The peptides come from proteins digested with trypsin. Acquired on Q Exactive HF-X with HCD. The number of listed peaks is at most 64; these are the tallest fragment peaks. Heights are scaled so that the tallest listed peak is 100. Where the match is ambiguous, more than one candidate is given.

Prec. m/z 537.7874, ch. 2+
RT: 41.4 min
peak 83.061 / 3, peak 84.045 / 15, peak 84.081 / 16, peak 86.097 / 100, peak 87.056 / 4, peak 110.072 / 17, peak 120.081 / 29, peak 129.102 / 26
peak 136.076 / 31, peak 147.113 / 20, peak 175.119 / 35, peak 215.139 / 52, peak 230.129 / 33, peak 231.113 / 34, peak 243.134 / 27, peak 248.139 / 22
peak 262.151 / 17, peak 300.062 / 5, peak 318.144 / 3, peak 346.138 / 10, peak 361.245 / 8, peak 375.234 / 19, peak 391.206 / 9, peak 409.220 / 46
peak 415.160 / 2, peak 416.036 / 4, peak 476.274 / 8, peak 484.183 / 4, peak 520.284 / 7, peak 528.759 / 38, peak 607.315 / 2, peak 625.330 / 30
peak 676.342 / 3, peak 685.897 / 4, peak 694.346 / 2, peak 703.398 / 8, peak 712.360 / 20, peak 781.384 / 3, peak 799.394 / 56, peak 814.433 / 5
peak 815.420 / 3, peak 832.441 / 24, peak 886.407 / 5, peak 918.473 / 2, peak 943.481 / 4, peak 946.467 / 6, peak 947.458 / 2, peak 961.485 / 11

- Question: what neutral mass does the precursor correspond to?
  1073.560 Da, from (m/z − 1.00728) × 2.

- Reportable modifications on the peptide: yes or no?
  Modifications to report: none.

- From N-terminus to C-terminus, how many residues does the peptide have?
  9 residues in total.

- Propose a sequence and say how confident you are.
  #1 LEENIDTIK 0.99

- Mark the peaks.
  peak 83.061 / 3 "none", peak 84.045 / 15 "imm. E-H2O", peak 84.081 / 16 "imm. K-NH3", peak 86.097 / 100 "imm. L/I", peak 87.056 / 4 "imm. N", peak 110.072 / 17 "none", peak 120.081 / 29 "none", peak 129.102 / 26 "y1-H2O"
peak 136.076 / 31 "none", peak 147.113 / 20 "y1", peak 175.119 / 35 "none", peak 215.139 / 52 "a2", peak 230.129 / 33 "y4-NH3²⁺", peak 231.113 / 34 "none", peak 243.134 / 27 "b2", peak 248.139 / 22 "none"
peak 262.151 / 17 "none", peak 300.062 / 5 "none", peak 318.144 / 3 "none", peak 346.138 / 10 "none", peak 361.245 / 8 "y3", peak 375.234 / 19 "none", peak 391.206 / 9 "none", peak 409.220 / 46 "none"
peak 415.160 / 2 "none", peak 416.036 / 4 "none", peak 476.274 / 8 "y4", peak 484.183 / 4 "none", peak 520.284 / 7 "none", peak 528.759 / 38 "none", peak 607.315 / 2 "none", peak 625.330 / 30 "none"
peak 676.342 / 3 "none", peak 685.897 / 4 "none", peak 694.346 / 2 "none", peak 703.398 / 8 "y6", peak 712.360 / 20 "none", peak 781.384 / 3 "none", peak 799.394 / 56 "none", peak 814.433 / 5 "y7-H2O"
peak 815.420 / 3 "y7-NH3", peak 832.441 / 24 "y7", peak 886.407 / 5 "none", peak 918.473 / 2 "none", peak 943.481 / 4 "y8-H2O", peak 946.467 / 6 "none", peak 947.458 / 2 "none", peak 961.485 / 11 "y8"

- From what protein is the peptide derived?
  DNA repair protein RAD50 (Rad50, P70388), residues 1060 to 1068.

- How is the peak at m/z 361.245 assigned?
  The signal at m/z 361.245 corresponds to y3, namely the last 3 residues (TIK), charge 1+.

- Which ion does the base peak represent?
  The peak at m/z 86.097 is imm. L/I: the immonium ion of leucine or isoleucine.